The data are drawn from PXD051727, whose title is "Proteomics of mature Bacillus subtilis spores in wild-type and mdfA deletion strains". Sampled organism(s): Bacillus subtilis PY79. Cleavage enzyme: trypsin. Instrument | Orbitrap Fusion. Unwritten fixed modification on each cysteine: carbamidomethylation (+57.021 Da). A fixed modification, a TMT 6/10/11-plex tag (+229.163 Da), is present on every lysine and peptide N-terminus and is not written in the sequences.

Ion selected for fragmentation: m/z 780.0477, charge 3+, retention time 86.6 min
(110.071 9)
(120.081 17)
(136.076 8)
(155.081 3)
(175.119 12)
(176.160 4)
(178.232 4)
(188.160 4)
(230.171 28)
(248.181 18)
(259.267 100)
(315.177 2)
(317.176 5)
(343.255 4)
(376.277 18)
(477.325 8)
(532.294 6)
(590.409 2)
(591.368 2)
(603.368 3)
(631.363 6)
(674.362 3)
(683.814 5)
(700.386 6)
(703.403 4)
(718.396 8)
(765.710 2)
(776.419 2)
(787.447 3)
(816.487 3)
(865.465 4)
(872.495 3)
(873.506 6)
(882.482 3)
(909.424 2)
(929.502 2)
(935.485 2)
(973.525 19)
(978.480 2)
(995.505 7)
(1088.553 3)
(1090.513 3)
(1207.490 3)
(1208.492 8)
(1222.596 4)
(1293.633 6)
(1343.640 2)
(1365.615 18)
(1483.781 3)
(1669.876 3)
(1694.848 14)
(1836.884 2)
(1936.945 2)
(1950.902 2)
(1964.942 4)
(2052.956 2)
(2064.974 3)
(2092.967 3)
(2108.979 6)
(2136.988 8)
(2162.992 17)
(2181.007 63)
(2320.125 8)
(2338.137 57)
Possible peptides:
* GTGSVSFFSEDWLTAQQAR with a sodium ion in place of a proton (+21.982 Da); the site is not settled	0.90
Protein match: Uncharacterized protein YpeP (ypeP, P54164)
Residues: 13-31
Protein's organism: Bacillus subtilis
Observed mass: 2337.121 Da
Annotated peaks: 175.12 y1 +R, 674.36 y6, 787.45 y7 +L, 973.53 y8 +W, 1088.55 y9 +D, 1950.90 y17, 532.29 b4, 631.36 b5 +V, 718.40 b6 +S, 865.47 b7 +F, 1365.62 b11, 1836.88 b15, 1964.94 b16 +Q, 2092.97 b17 +Q, 700.39 b6-18, 603.37 a5, 2338.14 parent, 120.08 immonium F, 230.17 whole tag